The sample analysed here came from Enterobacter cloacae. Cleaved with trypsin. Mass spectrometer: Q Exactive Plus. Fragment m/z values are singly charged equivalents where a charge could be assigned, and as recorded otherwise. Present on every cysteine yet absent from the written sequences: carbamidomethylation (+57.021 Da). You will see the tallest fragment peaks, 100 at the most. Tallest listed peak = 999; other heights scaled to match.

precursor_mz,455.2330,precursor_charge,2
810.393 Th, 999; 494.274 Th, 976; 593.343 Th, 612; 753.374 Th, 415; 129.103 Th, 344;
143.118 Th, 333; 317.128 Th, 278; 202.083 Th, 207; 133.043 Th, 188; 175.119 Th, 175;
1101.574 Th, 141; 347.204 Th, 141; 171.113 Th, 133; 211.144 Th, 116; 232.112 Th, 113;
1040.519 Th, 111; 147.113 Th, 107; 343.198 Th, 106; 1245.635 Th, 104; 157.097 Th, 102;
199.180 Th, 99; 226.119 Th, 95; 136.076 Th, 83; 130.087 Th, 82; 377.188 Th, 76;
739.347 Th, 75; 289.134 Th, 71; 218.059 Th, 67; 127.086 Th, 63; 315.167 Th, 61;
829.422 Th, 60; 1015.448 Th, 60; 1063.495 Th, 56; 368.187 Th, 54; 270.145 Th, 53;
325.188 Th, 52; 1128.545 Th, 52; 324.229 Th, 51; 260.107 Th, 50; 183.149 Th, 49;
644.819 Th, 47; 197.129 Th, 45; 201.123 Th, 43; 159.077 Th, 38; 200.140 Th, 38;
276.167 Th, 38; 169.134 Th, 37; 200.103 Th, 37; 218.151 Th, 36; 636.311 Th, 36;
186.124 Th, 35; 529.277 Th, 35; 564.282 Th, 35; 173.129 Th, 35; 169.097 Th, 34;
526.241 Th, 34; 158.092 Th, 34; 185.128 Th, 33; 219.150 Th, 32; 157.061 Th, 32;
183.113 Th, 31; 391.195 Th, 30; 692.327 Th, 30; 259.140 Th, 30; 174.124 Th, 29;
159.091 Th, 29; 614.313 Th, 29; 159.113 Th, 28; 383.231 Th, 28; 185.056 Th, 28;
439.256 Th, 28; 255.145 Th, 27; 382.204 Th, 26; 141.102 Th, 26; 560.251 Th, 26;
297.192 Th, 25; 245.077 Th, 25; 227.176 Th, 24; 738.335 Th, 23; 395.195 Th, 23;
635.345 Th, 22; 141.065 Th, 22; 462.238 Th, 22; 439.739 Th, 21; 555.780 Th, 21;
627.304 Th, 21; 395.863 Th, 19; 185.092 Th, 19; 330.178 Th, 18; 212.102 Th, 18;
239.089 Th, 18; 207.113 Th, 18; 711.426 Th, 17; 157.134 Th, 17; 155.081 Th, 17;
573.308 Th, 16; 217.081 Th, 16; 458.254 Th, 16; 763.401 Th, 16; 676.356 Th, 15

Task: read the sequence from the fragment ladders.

The neutral mass of the precursor (m/z 455.2330, 2+) is 908.451 Da.

Start at 19.018 (water plus a proton) and follow the y series from the C-terminus:
y1 175.119: +156.101 = R
y2 276.167: +101.048 = T
y3 347.204: +71.037 = A
y4 494.274: +147.070 = F
y5 593.343: +99.069 = V
y6 753.374: +160.031 = C(+57.02)
y7 810.393: +57.019 = G
Remainder from the last y ion to MH+: 99.07 = V

Start at 1.007 (a proton) and follow the b series from the N-terminus:
b(n) 157.097: +156.090 = a gap consistent with R, or G + V
b(n) 317.128: +160.031 = C(+57.02)

The peptide assignment is VGCVFATR, for which the calculated mass is 908.454 Da.

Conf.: near certain
Explained peaks: y1 = 175.119, y2 = 276.167, y3 = 347.204, y4 = 494.274, y5 = 593.343, y6 = 753.374, y6²⁺ = 377.188, y7 = 810.393, b2 = 157.097, b3 = 317.128, y1-NH3 = 158.092, y2-NH3 = 259.140, y3-NH3 = 330.178, y6-H2O²⁺ = 368.187, a2 = 129.103, a3 = 289.134, GC internal = 218.059, CV-CO internal = 232.112, CV internal = 260.107, imm(C(cam)) = 133.043